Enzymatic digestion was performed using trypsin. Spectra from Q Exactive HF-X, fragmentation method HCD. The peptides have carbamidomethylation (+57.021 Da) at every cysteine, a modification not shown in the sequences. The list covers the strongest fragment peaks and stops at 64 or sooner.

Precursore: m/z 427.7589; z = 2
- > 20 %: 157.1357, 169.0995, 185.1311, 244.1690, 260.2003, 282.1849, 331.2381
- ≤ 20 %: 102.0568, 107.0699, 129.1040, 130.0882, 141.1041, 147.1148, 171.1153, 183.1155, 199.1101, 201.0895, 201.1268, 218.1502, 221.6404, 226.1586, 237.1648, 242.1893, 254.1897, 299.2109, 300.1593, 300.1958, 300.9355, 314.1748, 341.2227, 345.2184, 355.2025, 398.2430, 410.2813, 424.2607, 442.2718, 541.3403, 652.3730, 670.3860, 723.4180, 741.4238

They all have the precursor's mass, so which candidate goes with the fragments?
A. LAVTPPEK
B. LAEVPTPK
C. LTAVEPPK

B, LAEVPTPK. Totals of matched b and y ions: 4 for A, 10 for B and 4 for C.

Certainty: 0.99
Peak assignments:
- immonium E, 102.0568
- y1-H2O, 129.1040
- y1-NH3, 130.0882
- y1, 147.1148
- a2, 157.1357
- b2, 185.1311
- y4++, 221.6404
- y2-H2O, 226.1586
- y2, 244.1690
- internal AEV, 300.1593
- b3, 314.1748
- y3, 345.2184
- y4-H2O, 424.2607
- y4, 442.2718
- y5, 541.3403
- y6-H2O, 652.3730
- y6, 670.3860
- y7-H2O, 723.4180
- y7, 741.4238